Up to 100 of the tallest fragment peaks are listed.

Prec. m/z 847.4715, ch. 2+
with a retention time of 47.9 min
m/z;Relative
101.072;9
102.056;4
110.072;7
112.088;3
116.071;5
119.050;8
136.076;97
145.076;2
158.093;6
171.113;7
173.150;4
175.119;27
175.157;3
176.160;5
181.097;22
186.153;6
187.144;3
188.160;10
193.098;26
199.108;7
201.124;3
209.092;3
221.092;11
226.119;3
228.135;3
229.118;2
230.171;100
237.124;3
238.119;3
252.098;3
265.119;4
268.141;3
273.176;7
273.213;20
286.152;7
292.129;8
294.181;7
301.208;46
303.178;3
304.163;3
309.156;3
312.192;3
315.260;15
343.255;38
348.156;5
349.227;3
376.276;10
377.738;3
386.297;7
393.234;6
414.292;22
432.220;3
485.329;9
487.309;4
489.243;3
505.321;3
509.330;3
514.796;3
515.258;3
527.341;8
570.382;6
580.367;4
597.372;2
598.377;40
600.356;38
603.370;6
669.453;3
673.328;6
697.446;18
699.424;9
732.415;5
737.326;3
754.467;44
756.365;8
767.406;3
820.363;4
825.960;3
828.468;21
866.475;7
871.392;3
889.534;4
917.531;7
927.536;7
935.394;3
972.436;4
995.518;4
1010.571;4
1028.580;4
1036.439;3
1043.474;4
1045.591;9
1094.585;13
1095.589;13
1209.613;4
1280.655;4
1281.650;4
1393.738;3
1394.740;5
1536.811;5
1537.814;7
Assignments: {"imm Q": 101.072, "imm E": 102.056, "imm R-NH3": 112.088, "imm Y": 136.076, "y1-NH3": 158.093, "y1": 175.119, "cleaved tag": 230.171, "a1": 273.213, "y2-NH3": 286.152, "b1": 301.208, "y2": 303.178, "a2": 386.297, "b2": 414.292, "b3": 485.329, "b4": 600.356, "b5": 699.424, "y6": 767.406, "b6": 828.468, "y7": 866.475, "b7": 927.536, "y8": 995.518, "b8-H2O": 1010.571, "b8": 1028.580, "y9": 1094.585, "y9+i": 1095.589, "y10": 1209.613, "y11": 1280.655, "y11+i": 1281.650, "y12": 1393.738}
Interpretation: (tmt)-ALADVEVTYTVQR, probability 99%
Elemental formula: C72[13C]4H125N18[15N]O24
Error: +2.1 ppm
Matched intensity: 50%
Bonds covered: 10 of 12
Neutral mass: 1692.928 Da
Order not shown by the fragments: Y9-V11

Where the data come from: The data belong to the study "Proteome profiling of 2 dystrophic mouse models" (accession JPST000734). This one is from Mus musculus. Sample conditions: strain: C57BL/6 background; material: tibialis anterior muscle; health: mixed: healthy and Duchenne muscular dystrophy models; time: 16 weeks of age; multiplexed genotypes: wild type, mdx, mdx52 (3 mice each); fraction: IEF fraction 39. Protease used: trypsin. MS instrument: Q Exactive | fragmentation: HCD.